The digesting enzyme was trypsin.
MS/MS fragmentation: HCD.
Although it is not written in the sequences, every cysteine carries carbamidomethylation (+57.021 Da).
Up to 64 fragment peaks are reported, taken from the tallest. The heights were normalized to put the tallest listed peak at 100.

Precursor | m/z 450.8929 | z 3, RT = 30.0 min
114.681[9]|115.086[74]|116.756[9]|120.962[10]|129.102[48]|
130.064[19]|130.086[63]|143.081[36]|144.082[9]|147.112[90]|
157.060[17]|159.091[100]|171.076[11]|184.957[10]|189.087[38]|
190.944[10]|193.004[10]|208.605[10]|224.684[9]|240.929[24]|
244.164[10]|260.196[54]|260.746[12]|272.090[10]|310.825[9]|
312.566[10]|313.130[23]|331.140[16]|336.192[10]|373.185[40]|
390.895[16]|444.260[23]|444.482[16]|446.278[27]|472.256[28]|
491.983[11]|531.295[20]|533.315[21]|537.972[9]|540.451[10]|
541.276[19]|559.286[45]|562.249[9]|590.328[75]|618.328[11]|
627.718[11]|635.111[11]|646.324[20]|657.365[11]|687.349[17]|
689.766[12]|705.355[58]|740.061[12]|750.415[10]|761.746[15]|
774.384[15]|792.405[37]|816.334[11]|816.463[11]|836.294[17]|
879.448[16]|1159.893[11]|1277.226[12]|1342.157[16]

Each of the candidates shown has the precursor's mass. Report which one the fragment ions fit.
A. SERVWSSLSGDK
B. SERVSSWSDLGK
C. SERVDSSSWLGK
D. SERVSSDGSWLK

Answer: D
Compare the matched b and y ions: 3 for A, 6 for B, 4 for C and 10 for D.

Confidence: 0.99
Ion assignments: y1-H2O = 129.102, y1-NH3 = 130.086, y1 = 147.112, W immonium = 159.091, a2 = 189.087, y2 = 260.196, internal-GSW-H2O = 313.130, internal-GSW = 331.140, b3 = 373.185, a4 = 444.260, y3 = 446.278, b4 = 472.256, a5 = 531.295, y4 = 533.315, b5-H2O = 541.276, b5 = 559.286, y5 = 590.328, b6 = 646.324, y6-H2O = 687.349, y6 = 705.355, y7-H2O = 774.384